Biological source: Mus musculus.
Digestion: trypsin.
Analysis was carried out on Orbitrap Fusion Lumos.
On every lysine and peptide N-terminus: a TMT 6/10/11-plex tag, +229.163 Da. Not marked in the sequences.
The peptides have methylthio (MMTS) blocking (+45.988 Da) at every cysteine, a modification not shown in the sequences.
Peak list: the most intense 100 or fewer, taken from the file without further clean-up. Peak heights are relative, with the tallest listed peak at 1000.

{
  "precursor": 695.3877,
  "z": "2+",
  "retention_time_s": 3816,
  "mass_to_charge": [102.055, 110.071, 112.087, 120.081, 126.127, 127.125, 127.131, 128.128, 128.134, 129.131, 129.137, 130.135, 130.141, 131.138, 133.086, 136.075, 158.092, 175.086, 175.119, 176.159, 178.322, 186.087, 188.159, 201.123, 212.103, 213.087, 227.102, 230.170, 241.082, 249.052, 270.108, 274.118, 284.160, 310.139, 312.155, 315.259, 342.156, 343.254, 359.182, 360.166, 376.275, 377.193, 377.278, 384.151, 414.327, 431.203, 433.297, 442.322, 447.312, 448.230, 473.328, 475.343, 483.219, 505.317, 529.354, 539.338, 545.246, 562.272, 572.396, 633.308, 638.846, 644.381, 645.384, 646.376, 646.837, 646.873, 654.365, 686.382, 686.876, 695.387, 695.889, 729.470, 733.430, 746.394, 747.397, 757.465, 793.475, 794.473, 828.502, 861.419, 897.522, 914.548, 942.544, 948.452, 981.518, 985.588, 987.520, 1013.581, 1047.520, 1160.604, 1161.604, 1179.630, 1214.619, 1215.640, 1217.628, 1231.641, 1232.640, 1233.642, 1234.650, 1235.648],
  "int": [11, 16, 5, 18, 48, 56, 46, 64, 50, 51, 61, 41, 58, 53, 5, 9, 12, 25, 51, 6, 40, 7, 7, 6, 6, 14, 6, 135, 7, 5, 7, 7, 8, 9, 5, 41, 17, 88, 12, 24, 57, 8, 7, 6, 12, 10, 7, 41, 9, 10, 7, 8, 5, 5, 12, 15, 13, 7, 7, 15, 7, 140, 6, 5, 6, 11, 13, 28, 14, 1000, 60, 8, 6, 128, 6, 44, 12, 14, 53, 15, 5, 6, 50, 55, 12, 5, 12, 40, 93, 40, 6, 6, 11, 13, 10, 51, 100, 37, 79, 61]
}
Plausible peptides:
#1 LVSDIANAW(+15.99)R, 90%
Chemical formula: C59[13C]4H101N16[15N]O18
Calculated monoisotopic mass: 1388.7615 Da
Mass error: -0.5 ppm
Explained intensity: 76%
Bonds covered: 9 of 9
Protein match: Alpha-actinin-3 (Actn3, O88990)
Position in protein: 373-382
Species: Mus musculus
Measured neutral mass: 1388.761 Da
Matched peaks: 175.119 = y1 | 377.193 = y2 | 448.230 = y3 | 562.272 = y4 | 633.308 = y5 | 746.394 = y6 | 861.419 = y7 | 948.452 = y8 | 1047.520 = y9 | 343.254 = b1 | 442.322 = b2 | 529.354 = b3 | 644.381 = b4 | 757.465 = b5 | 828.502 = b6 | 942.544 = b7 | 1013.581 = b8 | 158.092 = y1-NH3 | 359.182 = y2-H2O | 360.166 = y2-NH3 | 431.203 = y3-NH3 | 545.246 = y4-NH3 | 315.259 = a1 | 414.327 = a2 | 729.470 = a5 | 914.548 = a7 | 985.588 = a8 | 686.382 = parent-H2O++ | 695.387 = parent++ | 186.087 = AN internal | 274.118 = AW(+15.99) internal | 112.087 = imm(R-NH3) | 230.170 = whole tag | 126.127 = tag reporter | 127.125 = tag reporter | 127.131 = tag reporter | 128.128 = tag reporter | 128.134 = tag reporter | 129.131 = tag reporter | 129.137 = tag reporter | 130.135 = tag reporter | 130.141 = tag reporter | 131.138 = tag reporter | 645.384 = b4 M+1 | 695.889 = parent++ M+1 | 747.397 = y6 M+1